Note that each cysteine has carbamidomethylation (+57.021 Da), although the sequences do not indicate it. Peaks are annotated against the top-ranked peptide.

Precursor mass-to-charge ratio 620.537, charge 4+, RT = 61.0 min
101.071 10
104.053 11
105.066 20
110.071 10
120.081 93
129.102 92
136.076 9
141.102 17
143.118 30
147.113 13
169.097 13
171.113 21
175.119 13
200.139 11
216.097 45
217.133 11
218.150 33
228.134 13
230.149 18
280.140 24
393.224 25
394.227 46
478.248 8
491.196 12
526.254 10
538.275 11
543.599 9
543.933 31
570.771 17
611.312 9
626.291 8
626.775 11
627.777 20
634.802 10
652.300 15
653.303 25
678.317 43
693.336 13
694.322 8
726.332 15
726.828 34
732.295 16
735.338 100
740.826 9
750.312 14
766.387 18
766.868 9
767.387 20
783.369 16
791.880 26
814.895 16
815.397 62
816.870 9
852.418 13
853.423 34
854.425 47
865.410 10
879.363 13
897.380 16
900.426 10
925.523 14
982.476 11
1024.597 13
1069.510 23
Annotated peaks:
147.11  y1
218.15  y2
815.40  y7
570.77  y10++
634.80  y11++
678.32  y12++
735.34  y13++
791.88  y14++
865.41  y15++
169.10  b2
750.31  b7
897.38  b8
129.10  y1-H2O
200.14  y2-H2O
626.29  y11-NH3++
726.33  y13-H2O++
726.83  y13-NH3++
783.37  y14-NH3++
900.43  y16-NH3++
732.30  b7-H2O
879.36  b8-H2O
141.10  a2
216.10  int. SQ
228.13  int. IN
491.20  int. PMFD
101.07  Imm-Q
104.05  Imm-M
110.07  Imm-H
120.08  Imm-F
Best hit: APMFDTSFINSQTSHDRNPDAK - very likely, 90%
Elemental formula: C105H159N31O37S | Matched intensity: 56% | Bonds covered: 10 of 21 | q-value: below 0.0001 | Order not fixed by the main ion series: A1-P2, M3-S7, T13-H15, D16-D20

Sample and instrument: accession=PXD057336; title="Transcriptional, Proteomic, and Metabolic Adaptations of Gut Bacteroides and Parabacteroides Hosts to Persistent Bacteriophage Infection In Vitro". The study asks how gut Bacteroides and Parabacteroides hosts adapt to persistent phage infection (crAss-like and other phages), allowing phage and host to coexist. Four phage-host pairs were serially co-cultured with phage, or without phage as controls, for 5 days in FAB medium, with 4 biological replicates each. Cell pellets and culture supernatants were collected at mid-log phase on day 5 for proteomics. Digestion of the proteins employed trypsin. Instrument: Orbitrap Exploris 480; fragmentation: HCD.